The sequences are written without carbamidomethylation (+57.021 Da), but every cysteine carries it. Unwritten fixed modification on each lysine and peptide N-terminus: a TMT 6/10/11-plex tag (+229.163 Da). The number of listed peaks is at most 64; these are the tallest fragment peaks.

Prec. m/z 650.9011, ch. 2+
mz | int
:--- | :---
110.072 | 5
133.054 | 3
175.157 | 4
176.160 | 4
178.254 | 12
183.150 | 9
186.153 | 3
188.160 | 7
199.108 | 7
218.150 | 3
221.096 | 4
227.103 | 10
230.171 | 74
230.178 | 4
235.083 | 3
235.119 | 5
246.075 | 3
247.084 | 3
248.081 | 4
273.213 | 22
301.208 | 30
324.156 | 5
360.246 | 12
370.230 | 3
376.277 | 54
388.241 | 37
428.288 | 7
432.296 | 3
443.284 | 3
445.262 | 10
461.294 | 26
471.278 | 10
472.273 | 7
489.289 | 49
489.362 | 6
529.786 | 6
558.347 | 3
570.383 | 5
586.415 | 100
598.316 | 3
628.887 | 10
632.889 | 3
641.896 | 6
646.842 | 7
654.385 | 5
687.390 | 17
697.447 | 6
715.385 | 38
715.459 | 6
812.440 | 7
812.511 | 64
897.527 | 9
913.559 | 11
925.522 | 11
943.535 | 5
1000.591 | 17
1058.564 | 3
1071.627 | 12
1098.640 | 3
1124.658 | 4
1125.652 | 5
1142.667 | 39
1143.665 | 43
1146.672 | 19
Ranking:
* ASTPEPIK (very strong)
PTMs: only the fixed ones | Elemental formula: C53[13C]8H103N11[15N]2O17 | Calculated monoisotopic mass: 1299.7804 Da | Mass error: +5.6 ppm | Explained intensity: 69% | Bond coverage: 7 of 7 | Protein: Uncharacterized protein (Dhaf_3720, B8FRH6) | Observed mass: 1299.788 Da | Termini: one end was not made by the enzyme | Order not fixed by the main ion series: none
Annotated peaks: int(TP) 199.108; int(PE) 227.103; intact tag 230.171; a1 273.213; b1 301.208; int(PEP) 324.156; a2 360.246; b2-H2O 370.230; y1 376.277; b2 388.241; a3 461.294; b3-H2O 471.278; b3 489.289; y2 489.362; y3 586.415; parent-H2O++ 641.896; a5 687.390; y4-H2O 697.447; b5 715.385; y4 715.459; b6 812.440; y5 812.511; a7 897.527; y6 913.559; b7 925.522; y7 1000.591

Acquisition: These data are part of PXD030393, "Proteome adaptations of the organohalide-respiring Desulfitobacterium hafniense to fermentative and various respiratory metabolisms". Organism(s): Desulfitobacterium hafniense DCB-2. The sample: strain: DCB-2; material: cells; extract: OFF-Gel peptide fraction; fraction: 04. The digestion used trypsin. Acquisition details: instrument Orbitrap Fusion Lumos, fragmentation HCD.